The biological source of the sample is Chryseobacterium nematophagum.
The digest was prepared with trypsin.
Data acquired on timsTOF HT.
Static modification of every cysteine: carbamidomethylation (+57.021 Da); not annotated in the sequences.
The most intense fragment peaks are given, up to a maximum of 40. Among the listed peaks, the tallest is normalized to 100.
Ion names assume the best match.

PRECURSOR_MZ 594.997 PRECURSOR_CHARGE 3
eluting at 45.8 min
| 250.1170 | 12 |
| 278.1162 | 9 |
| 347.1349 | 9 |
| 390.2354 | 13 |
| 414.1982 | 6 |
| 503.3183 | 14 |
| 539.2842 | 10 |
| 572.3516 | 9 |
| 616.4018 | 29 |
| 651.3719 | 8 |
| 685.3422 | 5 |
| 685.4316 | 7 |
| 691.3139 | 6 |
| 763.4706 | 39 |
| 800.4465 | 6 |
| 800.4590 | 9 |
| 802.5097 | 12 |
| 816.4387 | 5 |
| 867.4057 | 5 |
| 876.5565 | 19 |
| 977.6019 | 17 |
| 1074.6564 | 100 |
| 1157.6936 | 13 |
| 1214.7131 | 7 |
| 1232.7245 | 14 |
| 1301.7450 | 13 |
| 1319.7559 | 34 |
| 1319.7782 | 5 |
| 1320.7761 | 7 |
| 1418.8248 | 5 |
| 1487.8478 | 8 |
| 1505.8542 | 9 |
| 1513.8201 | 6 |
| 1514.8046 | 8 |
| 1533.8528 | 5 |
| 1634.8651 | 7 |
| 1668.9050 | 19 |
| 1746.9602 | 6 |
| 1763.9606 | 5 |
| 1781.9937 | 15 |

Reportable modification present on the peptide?
No, none to report.

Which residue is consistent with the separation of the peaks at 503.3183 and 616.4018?
Measured gap 113.0835 versus residue mass 113.0841: a match to leucine or isoleucine (L/I).

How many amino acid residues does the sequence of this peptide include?
16 amino acid residues.

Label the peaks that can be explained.
y9 1074.6564, y6 763.4706, y12 1319.7559, y5 616.4018, y7 876.5565, y15 1668.9050, y8 977.6019, y11 1232.7245, y4 503.3183, y12-18 1301.7450, y3 390.2354, y10-18 1157.6936, a2 250.1170, b2 278.1162, y14 1505.8542, b3-18 347.1349, y14-18 1487.8478, y12-18^2+ 651.3719, y11-18 1214.7131, internal PTIFLL 685.4316, y13 1418.8248

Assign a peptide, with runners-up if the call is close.
NYSVSGTPTIFLLDKK
Conf.: very high, 99%
Other candidates: -

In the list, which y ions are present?
y3, y4, y5, y6, y7, y8, y9, y11, y12, y13, y14 and y15.